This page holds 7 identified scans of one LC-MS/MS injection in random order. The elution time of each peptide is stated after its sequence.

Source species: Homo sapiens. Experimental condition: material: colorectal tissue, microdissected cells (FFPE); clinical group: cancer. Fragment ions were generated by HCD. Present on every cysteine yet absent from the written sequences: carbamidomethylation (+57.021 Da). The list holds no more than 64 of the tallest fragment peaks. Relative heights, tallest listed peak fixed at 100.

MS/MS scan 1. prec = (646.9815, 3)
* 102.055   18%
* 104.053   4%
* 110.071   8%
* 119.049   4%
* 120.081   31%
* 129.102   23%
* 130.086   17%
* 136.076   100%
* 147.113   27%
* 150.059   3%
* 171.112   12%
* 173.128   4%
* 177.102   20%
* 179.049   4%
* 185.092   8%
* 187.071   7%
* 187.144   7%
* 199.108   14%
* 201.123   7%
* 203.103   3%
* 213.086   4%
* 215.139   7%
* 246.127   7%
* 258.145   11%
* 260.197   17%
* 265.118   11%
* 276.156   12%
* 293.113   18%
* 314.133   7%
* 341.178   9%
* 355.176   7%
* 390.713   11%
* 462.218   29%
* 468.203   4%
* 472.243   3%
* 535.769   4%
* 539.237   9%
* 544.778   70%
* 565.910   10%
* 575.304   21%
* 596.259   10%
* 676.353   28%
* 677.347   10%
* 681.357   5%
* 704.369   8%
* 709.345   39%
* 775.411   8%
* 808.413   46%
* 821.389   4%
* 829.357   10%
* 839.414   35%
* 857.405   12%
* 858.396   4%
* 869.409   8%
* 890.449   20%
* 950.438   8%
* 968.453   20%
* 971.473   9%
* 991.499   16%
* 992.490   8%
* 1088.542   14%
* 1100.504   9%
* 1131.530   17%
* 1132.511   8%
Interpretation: CLGHAGLVYEYTLGEEK, probability 0.99
Matched peaks:
* 102.055   18% immonium E
* 104.053   4% ?
* 110.071   8% immonium H
* 119.049   4% ?
* 120.081   31% ?
* 129.102   23% y1-H2O
* 130.086   17% y1-NH3
* 136.076   100% immonium Y
* 147.113   27% y1
* 150.059   3% ?
* 171.112   12% internal LG
* 173.128   4% ?
* 177.102   20% ?
* 179.049   4% ?
* 185.092   8% ?
* 187.071   7% internal GE
* 187.144   7% internal TL-CO
* 199.108   14% ?
* 201.123   7% ?
* 203.103   3% y3++
* 213.086   4% ?
* 215.139   7% internal TL
* 246.127   7% a2
* 258.145   11% y2-H2O
* 260.197   17% ?
* 265.118   11% internal YT
* 276.156   12% y2
* 293.113   18% internal YE
* 314.133   7% ?
* 341.178   9% ?
* 355.176   7% b7++
* 390.713   11% ?
* 462.218   29% y4
* 468.203   4% b4
* 472.243   3% ?
* 535.769   4% ?
* 539.237   9% b5
* 544.778   70% ?
* 565.910   10% ?
* 575.304   21% y5
* 596.259   10% b6
* 676.353   28% y6
* 677.347   10% ?
* 681.357   5% ?
* 704.369   8% ?
* 709.345   39% b7
* 775.411   8% ?
* 808.413   46% b8
* 821.389   4% ?
* 829.357   10% ?
* 839.414   35% y7
* 857.405   12% ?
* 858.396   4% ?
* 869.409   8% ?
* 890.449   20% ?
* 950.438   8% y8-H2O
* 968.453   20% y8
* 971.473   9% b9
* 991.499   16% ?
* 992.490   8% ?
* 1088.542   14% ?
* 1100.504   9% b10
* 1131.530   17% y9
* 1132.511   8% ?
Eluted at 131.7 min

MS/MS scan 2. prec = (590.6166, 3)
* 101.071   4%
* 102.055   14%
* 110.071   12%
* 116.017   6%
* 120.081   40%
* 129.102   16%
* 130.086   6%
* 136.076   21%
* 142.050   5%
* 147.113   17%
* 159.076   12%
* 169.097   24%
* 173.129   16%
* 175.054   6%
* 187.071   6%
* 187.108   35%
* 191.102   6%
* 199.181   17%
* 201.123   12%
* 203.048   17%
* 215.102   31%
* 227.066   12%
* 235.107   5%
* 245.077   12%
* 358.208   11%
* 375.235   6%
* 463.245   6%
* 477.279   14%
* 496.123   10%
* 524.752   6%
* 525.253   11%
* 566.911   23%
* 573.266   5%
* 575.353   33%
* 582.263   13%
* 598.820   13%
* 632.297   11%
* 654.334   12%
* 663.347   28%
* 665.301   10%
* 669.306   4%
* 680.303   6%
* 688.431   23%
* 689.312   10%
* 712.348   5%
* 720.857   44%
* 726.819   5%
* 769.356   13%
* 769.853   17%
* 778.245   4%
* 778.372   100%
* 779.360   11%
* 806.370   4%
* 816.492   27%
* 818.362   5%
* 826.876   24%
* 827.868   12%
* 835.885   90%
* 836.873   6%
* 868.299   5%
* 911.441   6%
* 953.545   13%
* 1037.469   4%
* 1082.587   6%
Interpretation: VDN[Deamidated]DENEHQLSLRTV, probability 0.99
Matched peaks:
* 101.071   4% immonium Q
* 102.055   14% immonium E
* 110.071   12% immonium H
* 116.017   6% ?
* 120.081   40% ?
* 129.102   16% ?
* 130.086   6% ?
* 136.076   21% ?
* 142.050   5% ?
* 147.113   17% ?
* 159.076   12% ?
* 169.097   24% ?
* 173.129   16% ?
* 175.054   6% ?
* 187.071   6% ?
* 187.108   35% a2
* 191.102   6% ?
* 199.181   17% ?
* 201.123   12% y2-H2O
* 203.048   17% ?
* 215.102   31% b2
* 227.066   12% internal DE-H2O
* 235.107   5% ?
* 245.077   12% internal DE
* 358.208   11% y3-NH3
* 375.235   6% y3
* 463.245   6% ?
* 477.279   14% y8++
* 496.123   10% ?
* 524.752   6% ?
* 525.253   11% ?
* 566.911   23% ?
* 573.266   5% ?
* 575.353   33% y5
* 582.263   13% ?
* 598.820   13% y10++
* 632.297   11% ?
* 654.334   12% y11-H2O++
* 663.347   28% y11++
* 665.301   10% ?
* 669.306   4% ?
* 680.303   6% ?
* 688.431   23% y6
* 689.312   10% b12-H2O++
* 712.348   5% y12-NH3++
* 720.857   44% y12++
* 726.819   5% ?
* 769.356   13% y13-H2O++
* 769.853   17% y13-NH3++
* 778.245   4% ?
* 778.372   100% y13++
* 779.360   11% ?
* 806.370   4% ?
* 816.492   27% y7
* 818.362   5% b14-NH3++
* 826.876   24% b14++
* 827.868   12% ?
* 835.885   90% y14++
* 836.873   6% ?
* 868.299   5% ?
* 911.441   6% ?
* 953.545   13% y8
* 1037.469   4% ?
* 1082.587   6% y9
Eluted at 96.4 min

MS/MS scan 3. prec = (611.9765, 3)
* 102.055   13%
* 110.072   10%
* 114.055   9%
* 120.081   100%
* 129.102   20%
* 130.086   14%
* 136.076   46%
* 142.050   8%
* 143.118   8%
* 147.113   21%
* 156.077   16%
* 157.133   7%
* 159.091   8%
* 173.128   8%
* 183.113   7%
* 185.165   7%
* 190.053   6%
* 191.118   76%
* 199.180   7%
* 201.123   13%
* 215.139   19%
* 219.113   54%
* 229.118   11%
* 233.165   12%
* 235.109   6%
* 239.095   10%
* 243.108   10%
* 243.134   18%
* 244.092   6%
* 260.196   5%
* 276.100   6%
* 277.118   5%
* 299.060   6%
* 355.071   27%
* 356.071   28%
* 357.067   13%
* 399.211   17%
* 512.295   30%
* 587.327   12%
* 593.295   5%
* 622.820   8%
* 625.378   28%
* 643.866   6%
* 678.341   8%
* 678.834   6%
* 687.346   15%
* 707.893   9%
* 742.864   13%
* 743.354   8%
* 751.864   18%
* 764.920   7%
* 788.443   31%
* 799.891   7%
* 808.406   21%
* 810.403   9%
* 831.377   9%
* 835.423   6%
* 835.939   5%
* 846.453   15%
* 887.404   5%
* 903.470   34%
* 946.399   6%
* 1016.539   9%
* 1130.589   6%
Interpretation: AFLEENNLDYIIRSH, probability 0.99
Matched peaks:
* 102.055   13% immonium E
* 110.072   10% immonium H
* 114.055   9% ?
* 120.081   100% immonium F
* 129.102   20% ?
* 130.086   14% ?
* 136.076   46% immonium Y
* 142.050   8% ?
* 143.118   8% ?
* 147.113   21% ?
* 156.077   16% y1
* 157.133   7% ?
* 159.091   8% ?
* 173.128   8% ?
* 183.113   7% ?
* 185.165   7% ?
* 190.053   6% ?
* 191.118   76% a2
* 199.180   7% ?
* 201.123   13% internal LD-CO
* 215.139   19% internal LE-CO
* 219.113   54% b2
* 229.118   11% internal LD
* 233.165   12% ?
* 235.109   6% ?
* 239.095   10% ?
* 243.108   10% y2
* 243.134   18% internal LE
* 244.092   6% internal EN
* 260.196   5% ?
* 276.100   6% ?
* 277.118   5% ?
* 299.060   6% ?
* 355.071   27% ?
* 356.071   28% ?
* 357.067   13% ?
* 399.211   17% y3
* 512.295   30% y4
* 587.327   12% ?
* 593.295   5% ?
* 622.820   8% y10++
* 625.378   28% y5
* 643.866   6% ?
* 678.341   8% y11-H2O++
* 678.834   6% y11-NH3++
* 687.346   15% y11++
* 707.893   9% ?
* 742.864   13% y12-H2O++
* 743.354   8% y12-NH3++
* 751.864   18% y12++
* 764.920   7% ?
* 788.443   31% y6
* 799.891   7% y13-NH3++
* 808.406   21% y13++
* 810.403   9% ?
* 831.377   9% ?
* 835.423   6% ?
* 835.939   5% ?
* 846.453   15% ?
* 887.404   5% ?
* 903.470   34% y7
* 946.399   6% ?
* 1016.539   9% y8
* 1130.589   6% y9
Eluted at 165.6 min

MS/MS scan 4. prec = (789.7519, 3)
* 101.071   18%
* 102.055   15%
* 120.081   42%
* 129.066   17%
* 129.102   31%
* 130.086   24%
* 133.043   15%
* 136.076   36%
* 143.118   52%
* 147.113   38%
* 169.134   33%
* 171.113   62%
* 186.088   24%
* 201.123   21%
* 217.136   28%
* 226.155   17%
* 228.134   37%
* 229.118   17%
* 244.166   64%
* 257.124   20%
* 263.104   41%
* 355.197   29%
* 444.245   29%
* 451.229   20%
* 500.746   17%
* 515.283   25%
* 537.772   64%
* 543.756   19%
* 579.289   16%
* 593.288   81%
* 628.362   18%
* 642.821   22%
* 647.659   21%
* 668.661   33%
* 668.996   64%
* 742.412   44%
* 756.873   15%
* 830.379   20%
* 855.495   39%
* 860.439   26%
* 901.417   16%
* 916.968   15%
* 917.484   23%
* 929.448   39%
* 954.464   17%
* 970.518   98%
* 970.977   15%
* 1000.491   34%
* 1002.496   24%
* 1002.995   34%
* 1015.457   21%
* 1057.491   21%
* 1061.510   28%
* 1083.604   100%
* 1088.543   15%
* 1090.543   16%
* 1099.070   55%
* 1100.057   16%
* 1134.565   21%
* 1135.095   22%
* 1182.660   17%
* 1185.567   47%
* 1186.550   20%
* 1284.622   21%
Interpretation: VAGEDGRMIAGQVLDINLAAEPK, probability 0.99
Matched peaks:
* 101.071   18% immonium Q
* 102.055   15% immonium E
* 120.081   42% ?
* 129.066   17% internal AG
* 129.102   31% y1-H2O
* 130.086   24% y1-NH3
* 133.043   15% ?
* 136.076   36% ?
* 143.118   52% a2
* 147.113   38% y1
* 169.134   33% ?
* 171.113   62% b2
* 186.088   24% internal GQ
* 201.123   21% internal LD-CO
* 217.136   28% ?
* 226.155   17% y2-H2O
* 228.134   37% b3
* 229.118   17% internal LD
* 244.166   64% y2
* 257.124   20% internal AGQ
* 263.104   41% ?
* 355.197   29% y3-H2O
* 444.245   29% y4
* 451.229   20% ?
* 500.746   17% b10++
* 515.283   25% y5
* 537.772   64% ?
* 543.756   19% ?
* 579.289   16% ?
* 593.288   81% b12++
* 628.362   18% y6
* 642.821   22% b13++
* 647.659   21% ?
* 668.661   33% ?
* 668.996   64% ?
* 742.412   44% y7
* 756.873   15% b15++
* 830.379   20% ?
* 855.495   39% y8
* 860.439   26% ?
* 901.417   16% ?
* 916.968   15% ?
* 917.484   23% ?
* 929.448   39% b9
* 954.464   17% ?
* 970.518   98% y9
* 970.977   15% ?
* 1000.491   34% b10
* 1002.496   24% ?
* 1002.995   34% ?
* 1015.457   21% ?
* 1057.491   21% ?
* 1061.510   28% ?
* 1083.604   100% y10
* 1088.543   15% ?
* 1090.543   16% y21-NH3++
* 1099.070   55% y21++
* 1100.057   16% ?
* 1134.565   21% ?
* 1135.095   22% ?
* 1182.660   17% y11
* 1185.567   47% b12
* 1186.550   20% ?
* 1284.622   21% b13
Eluted at 174.0 min

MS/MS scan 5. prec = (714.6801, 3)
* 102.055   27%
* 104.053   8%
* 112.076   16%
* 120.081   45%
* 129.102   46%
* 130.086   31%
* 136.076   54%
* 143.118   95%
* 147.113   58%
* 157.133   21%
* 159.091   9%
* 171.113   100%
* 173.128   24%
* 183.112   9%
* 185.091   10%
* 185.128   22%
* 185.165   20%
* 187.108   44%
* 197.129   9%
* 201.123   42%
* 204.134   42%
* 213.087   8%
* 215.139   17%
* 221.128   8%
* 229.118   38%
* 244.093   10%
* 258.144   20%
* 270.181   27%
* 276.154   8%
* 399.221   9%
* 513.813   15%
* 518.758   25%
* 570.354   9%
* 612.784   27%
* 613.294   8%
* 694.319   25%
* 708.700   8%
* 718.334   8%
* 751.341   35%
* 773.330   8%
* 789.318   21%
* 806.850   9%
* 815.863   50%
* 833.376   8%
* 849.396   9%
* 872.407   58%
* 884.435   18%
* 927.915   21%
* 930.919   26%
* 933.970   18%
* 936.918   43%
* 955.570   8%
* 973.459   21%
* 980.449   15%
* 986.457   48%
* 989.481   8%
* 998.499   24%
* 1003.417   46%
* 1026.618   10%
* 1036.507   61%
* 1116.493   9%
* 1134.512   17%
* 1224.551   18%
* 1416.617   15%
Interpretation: AVVELENYGMPFSRTEDGK, probability 0.99
Matched peaks:
* 102.055   27% immonium E
* 104.053   8% immonium M
* 112.076   16% ?
* 120.081   45% immonium F
* 129.102   46% y1-H2O
* 130.086   31% y1-NH3
* 136.076   54% immonium Y
* 143.118   95% a2
* 147.113   58% y1
* 157.133   21% ?
* 159.091   9% ?
* 171.113   100% b2
* 173.128   24% ?
* 183.112   9% ?
* 185.091   10% ?
* 185.128   22% ?
* 185.165   20% ?
* 187.108   44% y2-NH3
* 197.129   9% ?
* 201.123   42% internal VE-CO
* 204.134   42% y2
* 213.087   8% ?
* 215.139   17% ?
* 221.128   8% ?
* 229.118   38% internal VE
* 244.093   10% internal EN
* 258.144   20% ?
* 270.181   27% b3
* 276.154   8% ?
* 399.221   9% b4
* 513.813   15% ?
* 518.758   25% y9++
* 570.354   9% ?
* 612.784   27% y11++
* 613.294   8% ?
* 694.319   25% y12++
* 708.700   8% ?
* 718.334   8% ?
* 751.341   35% y13++
* 773.330   8% ?
* 789.318   21% ?
* 806.850   9% y14-H2O++
* 815.863   50% y14++
* 833.376   8% ?
* 849.396   9% ?
* 872.407   58% y15++
* 884.435   18% ?
* 927.915   21% y16-H2O++
* 930.919   26% ?
* 933.970   18% ?
* 936.918   43% y16++
* 955.570   8% ?
* 973.459   21% ?
* 980.449   15% ?
* 986.457   48% y17++
* 989.481   8% ?
* 998.499   24% ?
* 1003.417   46% ?
* 1026.618   10% ?
* 1036.507   61% y9
* 1116.493   9% ?
* 1134.512   17% ?
* 1224.551   18% ?
* 1416.617   15% ?
Eluted at 148.0 min

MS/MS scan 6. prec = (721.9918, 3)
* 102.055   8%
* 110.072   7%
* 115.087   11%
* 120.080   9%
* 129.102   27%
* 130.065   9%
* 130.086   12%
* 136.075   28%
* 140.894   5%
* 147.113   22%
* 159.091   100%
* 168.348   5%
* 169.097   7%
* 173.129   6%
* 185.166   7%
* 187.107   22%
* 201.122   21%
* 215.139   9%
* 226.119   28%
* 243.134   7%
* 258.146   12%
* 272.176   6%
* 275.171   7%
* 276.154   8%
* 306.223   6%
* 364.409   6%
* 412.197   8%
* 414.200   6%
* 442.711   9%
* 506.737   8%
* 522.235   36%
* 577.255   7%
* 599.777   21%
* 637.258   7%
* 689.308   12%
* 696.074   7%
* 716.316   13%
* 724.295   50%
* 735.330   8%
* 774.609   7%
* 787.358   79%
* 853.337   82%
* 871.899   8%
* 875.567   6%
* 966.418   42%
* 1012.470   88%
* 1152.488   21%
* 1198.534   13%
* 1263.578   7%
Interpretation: DVSREEAPQWLESDSCQK, probability 0.99
Matched peaks:
* 102.055   8% immonium E
* 110.072   7% ?
* 115.087   11% ?
* 120.080   9% ?
* 129.102   27% y1-H2O
* 130.065   9% ?
* 130.086   12% y1-NH3
* 136.075   28% ?
* 140.894   5% ?
* 147.113   22% y1
* 159.091   100% immonium W
* 168.348   5% ?
* 169.097   7% internal AP
* 173.129   6% ?
* 185.166   7% ?
* 187.107   22% a2
* 201.122   21% ?
* 215.139   9% internal LE-CO
* 226.119   28% internal PQ
* 243.134   7% internal LE
* 258.146   12% y2-NH3
* 272.176   6% ?
* 275.171   7% y2
* 276.154   8% ?
* 306.223   6% ?
* 364.409   6% ?
* 412.197   8% internal PQW
* 414.200   6% ?
* 442.711   9% b8++
* 506.737   8% b9++
* 522.235   36% y4
* 577.255   7% ?
* 599.777   21% b10++
* 637.258   7% y5
* 689.308   12% y11++
* 696.074   7% ?
* 716.316   13% b6
* 724.295   50% y6
* 735.330   8% ?
* 774.609   7% ?
* 787.358   79% b7
* 853.337   82% y7
* 871.899   8% ?
* 875.567   6% ?
* 966.418   42% y8
* 1012.470   88% b9
* 1152.488   21% y9
* 1198.534   13% b10
* 1263.578   7% ?
Eluted at 107.5 min

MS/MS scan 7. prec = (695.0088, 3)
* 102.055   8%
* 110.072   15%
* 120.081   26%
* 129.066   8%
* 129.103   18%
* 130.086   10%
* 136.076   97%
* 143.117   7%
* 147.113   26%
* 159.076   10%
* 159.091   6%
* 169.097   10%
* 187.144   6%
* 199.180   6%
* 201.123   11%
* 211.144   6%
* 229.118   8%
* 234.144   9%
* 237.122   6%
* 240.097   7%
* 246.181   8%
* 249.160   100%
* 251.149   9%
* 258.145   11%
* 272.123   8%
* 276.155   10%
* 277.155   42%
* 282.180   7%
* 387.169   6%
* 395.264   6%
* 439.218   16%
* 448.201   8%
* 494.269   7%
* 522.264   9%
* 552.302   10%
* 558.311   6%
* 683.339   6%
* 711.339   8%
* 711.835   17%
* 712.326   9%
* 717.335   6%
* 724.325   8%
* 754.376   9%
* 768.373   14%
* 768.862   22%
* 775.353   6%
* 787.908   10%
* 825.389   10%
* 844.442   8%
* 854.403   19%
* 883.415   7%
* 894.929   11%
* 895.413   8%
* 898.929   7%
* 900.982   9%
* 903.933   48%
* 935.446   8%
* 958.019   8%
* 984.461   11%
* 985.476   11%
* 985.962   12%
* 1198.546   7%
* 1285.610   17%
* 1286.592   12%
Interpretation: LYVGDLHSDVTEAMLYEK, probability 0.99
Matched peaks:
* 102.055   8% immonium E
* 110.072   15% immonium H
* 120.081   26% ?
* 129.066   8% ?
* 129.103   18% y1-H2O
* 130.086   10% y1-NH3
* 136.076   97% immonium Y
* 143.117   7% ?
* 147.113   26% y1
* 159.076   10% ?
* 159.091   6% ?
* 169.097   10% ?
* 187.144   6% ?
* 199.180   6% ?
* 201.123   11% internal VT
* 211.144   6% ?
* 229.118   8% internal DL
* 234.144   9% ?
* 237.122   6% ?
* 240.097   7% ?
* 246.181   8% ?
* 249.160   100% a2
* 251.149   9% internal LH
* 258.145   11% y2-H2O
* 272.123   8% internal VGD
* 276.155   10% y2
* 277.155   42% b2
* 282.180   7% ?
* 387.169   6% ?
* 395.264   6% ?
* 439.218   16% y3
* 448.201   8% ?
* 494.269   7% ?
* 522.264   9% ?
* 552.302   10% y4
* 558.311   6% ?
* 683.339   6% y5
* 711.339   8% ?
* 711.835   17% y12++
* 712.326   9% ?
* 717.335   6% ?
* 724.325   8% ?
* 754.376   9% y6
* 768.373   14% y13++
* 768.862   22% ?
* 775.353   6% ?
* 787.908   10% ?
* 825.389   10% ?
* 844.442   8% ?
* 854.403   19% y15++
* 883.415   7% y7
* 894.929   11% y16-H2O++
* 895.413   8% b16-H2O++
* 898.929   7% ?
* 900.982   9% ?
* 903.933   48% y16++
* 935.446   8% ?
* 958.019   8% ?
* 984.461   11% y8
* 985.476   11% y17++
* 985.962   12% ?
* 1198.546   7% y10
* 1285.610   17% y11
* 1286.592   12% ?
Eluted at 168.8 min